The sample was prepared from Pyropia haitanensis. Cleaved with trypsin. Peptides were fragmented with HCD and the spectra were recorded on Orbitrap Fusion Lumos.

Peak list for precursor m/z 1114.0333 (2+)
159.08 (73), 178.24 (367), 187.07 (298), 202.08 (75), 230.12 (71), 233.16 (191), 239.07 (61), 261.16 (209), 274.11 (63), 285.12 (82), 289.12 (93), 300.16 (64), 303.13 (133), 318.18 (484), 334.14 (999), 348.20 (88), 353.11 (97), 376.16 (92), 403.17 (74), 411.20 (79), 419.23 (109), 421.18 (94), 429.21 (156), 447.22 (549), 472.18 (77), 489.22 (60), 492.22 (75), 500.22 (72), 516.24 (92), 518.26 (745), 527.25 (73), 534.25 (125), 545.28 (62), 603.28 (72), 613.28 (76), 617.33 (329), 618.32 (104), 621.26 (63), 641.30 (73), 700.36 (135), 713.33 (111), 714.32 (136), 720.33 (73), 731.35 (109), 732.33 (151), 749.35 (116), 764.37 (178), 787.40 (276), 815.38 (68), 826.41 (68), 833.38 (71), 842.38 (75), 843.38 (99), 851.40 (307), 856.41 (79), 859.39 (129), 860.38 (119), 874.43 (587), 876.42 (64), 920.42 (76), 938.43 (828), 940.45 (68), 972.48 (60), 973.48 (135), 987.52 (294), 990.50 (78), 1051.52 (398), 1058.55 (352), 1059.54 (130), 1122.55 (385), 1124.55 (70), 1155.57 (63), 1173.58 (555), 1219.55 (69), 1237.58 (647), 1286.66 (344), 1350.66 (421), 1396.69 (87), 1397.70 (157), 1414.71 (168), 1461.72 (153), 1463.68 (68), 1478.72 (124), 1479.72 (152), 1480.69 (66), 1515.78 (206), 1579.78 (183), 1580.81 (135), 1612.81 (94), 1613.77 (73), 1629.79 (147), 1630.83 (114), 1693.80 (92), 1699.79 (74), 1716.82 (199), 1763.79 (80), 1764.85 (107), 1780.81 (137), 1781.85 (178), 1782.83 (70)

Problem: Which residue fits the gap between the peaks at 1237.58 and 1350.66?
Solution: Subtraction gives 113.08, which matches the residue mass of leucine or isoleucine (L/I) (113.08).

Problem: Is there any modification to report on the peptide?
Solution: Yes, report oxidation on M15.

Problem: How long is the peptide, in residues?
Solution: The peptide has 21 residues.

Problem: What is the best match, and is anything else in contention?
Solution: GEFLSNTQLDALSSM(ox)VAEGNK (firm)

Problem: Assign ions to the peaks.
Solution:
  159.08 a2
  187.07 b2
  202.08 internal-SN
  230.12 internal-TQ
  261.16 y2
  300.16 internal-LDA
  303.13 internal-SNT
  318.18 y3
  334.14 b3
  348.20 internal-FLS
  419.23 a4
  421.18 internal-SSM(ox)V
  429.21 b4-H2O
  447.22 b4
  516.24 b5-H2O
  518.26 y5
  534.25 b5
  617.33 y6
  731.35 b7-H2O
  732.33 b7-NH3
  749.35 b7
  764.37 y7
  787.40 y8-CH4SO
  833.38 y8-H2O
  851.40 y8
  859.39 b8-H2O
  860.38 b8-NH3
  874.43 y9-CH4SO
  920.42 y9-H2O
  938.43 y9
  972.48 b9-H2O
  973.48 b9-NH3
  987.52 y10-CH4SO
  990.50 b9
  1051.52 y10
  1058.55 y11-CH4SO
  1122.55 y11
  1173.58 y12-CH4SO
  1219.55 y12-H2O
  1237.58 y12
  1286.66 y13-CH4SO
  1350.66 y13
  1461.72 y14-NH3
  1463.68 b14
  1478.72 y14
  1479.72 y14 13C
  1515.78 y15-CH4SO
  1579.78 y15
  1693.80 y16
  1763.79 b17-NH3
  1780.81 b17

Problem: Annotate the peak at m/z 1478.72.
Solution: m/z 1478.72 is y14: the last 14 residues (QLDALSSMVAEGNK), charge 1+.